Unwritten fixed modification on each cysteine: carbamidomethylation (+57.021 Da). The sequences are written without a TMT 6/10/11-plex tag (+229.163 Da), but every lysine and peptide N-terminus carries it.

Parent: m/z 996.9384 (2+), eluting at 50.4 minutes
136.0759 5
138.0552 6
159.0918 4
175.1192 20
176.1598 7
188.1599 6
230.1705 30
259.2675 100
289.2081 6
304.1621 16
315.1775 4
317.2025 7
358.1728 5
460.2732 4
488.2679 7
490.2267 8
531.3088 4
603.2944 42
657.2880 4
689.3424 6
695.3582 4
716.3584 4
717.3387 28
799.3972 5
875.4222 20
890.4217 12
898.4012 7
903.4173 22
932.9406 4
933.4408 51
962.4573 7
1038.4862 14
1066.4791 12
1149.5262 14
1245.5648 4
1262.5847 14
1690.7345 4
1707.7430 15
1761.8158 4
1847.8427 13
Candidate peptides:
- SGNDNWYM(+15.99)LSM(+15.99)EER (very high, 99%)
Chemical formula: C80[13C]4H126N21[15N]O30S2 | Error: +3.3 ppm | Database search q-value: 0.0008 | Species: Bacillus subtilis | Precursor neutral mass: 1991.862 Da
Explained peaks: 136.08 is Y immonium, 159.09 is W immonium, 175.12 is y1, 230.17 is cleaved tag, 289.21 is a1, 304.16 is y2, 317.20 is b1, 460.27 is a3, 488.27 is b3, 603.29 is b4, 689.34 is a5, 716.36 is y6-CH4SO, 717.34 is b5, 875.42 is a6, 903.42 is b6, 1038.49 is a7, 1066.48 is b7

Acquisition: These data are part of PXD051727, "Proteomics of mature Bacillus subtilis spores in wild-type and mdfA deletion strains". Origin (species): Bacillus subtilis PY79. Conditions of this sample: strain: PY79; material: mature spores; extract: high pH reversed-phase peptide fraction; fraction: 2. Proteolysis was carried out with trypsin. The instrument used was Orbitrap Fusion.